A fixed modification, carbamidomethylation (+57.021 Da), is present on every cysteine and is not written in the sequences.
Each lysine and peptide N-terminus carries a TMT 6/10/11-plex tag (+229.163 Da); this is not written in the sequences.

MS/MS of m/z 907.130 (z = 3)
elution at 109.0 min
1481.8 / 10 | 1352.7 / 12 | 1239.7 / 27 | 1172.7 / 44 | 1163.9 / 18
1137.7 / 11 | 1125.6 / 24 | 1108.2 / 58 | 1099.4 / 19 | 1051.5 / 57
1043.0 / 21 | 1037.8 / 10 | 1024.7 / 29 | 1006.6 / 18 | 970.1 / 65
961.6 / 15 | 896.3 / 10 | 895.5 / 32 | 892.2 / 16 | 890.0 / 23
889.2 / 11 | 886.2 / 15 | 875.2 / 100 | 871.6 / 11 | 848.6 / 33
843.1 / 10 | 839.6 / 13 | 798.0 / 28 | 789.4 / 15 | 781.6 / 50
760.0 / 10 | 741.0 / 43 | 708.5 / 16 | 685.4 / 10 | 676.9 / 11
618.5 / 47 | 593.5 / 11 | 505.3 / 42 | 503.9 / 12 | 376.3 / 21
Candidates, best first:
#1 LHIS(fo)PSNMTNQNTNEYLEK (confidence 65%)
#2 LHISPS(fo)NMTNQNTNEYLEK (confidence 20%)
The doubt is over which residue is modified.
Protein: Histone deacetylase 1 (HDAC1, Q13547)
Labelled peaks (best match): b15++ = 970.1; b17++ = 1108.2; b16++ = 1051.5; y4 = 781.6; y3 = 618.5; b18++ = 1172.7; b11++ = 741.0; y2 = 505.3; b13++ = 848.6; y6 = 1024.7; b12++ = 798.0; y8 = 1239.7; y7 = 1125.6; y1 = 376.3; b7 or y15++ = 1006.6; b4 = 708.5; b13-H2O++ = 839.6; b7++ = 503.9; b10 = 1352.7; b8 = 1137.7; b3 = 593.5; b10++ = 676.9; y10 = 1481.8

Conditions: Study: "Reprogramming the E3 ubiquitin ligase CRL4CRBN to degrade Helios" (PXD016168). Source species: Homo sapiens. Peptides were produced with trypsin as the protease. MS instrument: Orbitrap Fusion Lumos | fragmentation: CID. MS2 resolution: low (0.5 m/z tolerance).